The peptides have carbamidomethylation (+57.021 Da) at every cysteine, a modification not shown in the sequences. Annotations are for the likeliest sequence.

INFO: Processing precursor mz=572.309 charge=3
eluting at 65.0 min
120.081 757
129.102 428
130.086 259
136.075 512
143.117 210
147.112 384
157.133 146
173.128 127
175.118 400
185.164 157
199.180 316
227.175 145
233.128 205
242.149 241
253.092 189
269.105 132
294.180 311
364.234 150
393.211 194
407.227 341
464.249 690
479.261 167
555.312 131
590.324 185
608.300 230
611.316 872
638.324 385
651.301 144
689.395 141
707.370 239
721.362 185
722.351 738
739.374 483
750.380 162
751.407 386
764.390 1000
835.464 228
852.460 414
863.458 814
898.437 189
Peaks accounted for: imm. F at 120.081, y1-H2O at 129.102, y1-NH3 at 130.086, imm. Y at 136.075, y1 at 147.112, a2 at 199.180, b2 at 227.175, int(IQ) at 242.149, int(HD) at 253.092, b3 at 364.234, y3 at 407.227, y4 at 464.249, b4 at 479.261, b5 at 608.300, y5 at 611.316, b6 at 707.370, y6-NH3 at 722.351, y6 at 739.374, b7 at 764.390, a8 at 835.464, y7 at 852.460, b8 at 863.458
Sequences that fit:
1) LLHDQ[Deamidated]VGVIQFGPYK (99%)
Molecular formula: C81H123N19O22; Theoretical neutral mass: 1713.9090 Da; Intensity explained: 72%; Precursor neutral mass: 1713.905 Da

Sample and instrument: Sample from Homo sapiens. Sample conditions: run type: fraction series; strain: HEK293; material: cells; dose: 1 mg peptide; fraction: 04. The proteins were cleaved with trypsin. Fragmentation method: HCD.